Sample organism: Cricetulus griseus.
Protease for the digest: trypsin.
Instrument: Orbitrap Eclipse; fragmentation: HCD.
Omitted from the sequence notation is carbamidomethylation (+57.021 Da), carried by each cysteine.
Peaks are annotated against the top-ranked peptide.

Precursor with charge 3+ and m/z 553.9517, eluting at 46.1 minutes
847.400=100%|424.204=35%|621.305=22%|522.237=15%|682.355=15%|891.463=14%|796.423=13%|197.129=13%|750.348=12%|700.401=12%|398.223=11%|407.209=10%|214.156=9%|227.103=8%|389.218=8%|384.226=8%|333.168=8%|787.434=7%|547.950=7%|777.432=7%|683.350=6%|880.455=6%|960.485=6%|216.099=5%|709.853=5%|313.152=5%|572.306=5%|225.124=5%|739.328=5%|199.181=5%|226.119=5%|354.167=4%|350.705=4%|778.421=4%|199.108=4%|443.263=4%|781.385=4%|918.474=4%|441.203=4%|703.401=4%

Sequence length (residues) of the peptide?
Number of residues: 14.

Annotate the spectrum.
407.209 is y3, 522.237 is y4, 621.305 is y5, 750.348 is y6, 847.400 is y7, 424.204 is y7++, 960.485 is y8, 709.853 is y12++, 225.124 is b2-NH3, 354.167 is b3-NH3, 441.203 is b4-NH3, 682.355 is b6-H2O, 796.423 is b7-NH3, 398.223 is b7-H2O++, 214.156 is a2, 547.950 is p-H2O+++, 199.108 is internal PE-CO, 227.103 is internal PE, 443.263 is internal SNKI

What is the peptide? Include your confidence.
* QLESNKIPEVDMTR	almost certain, 99%

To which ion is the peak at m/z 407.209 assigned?
For m/z 407.209, the assignment is y3: the last 3 residues (MTR), charge 1+.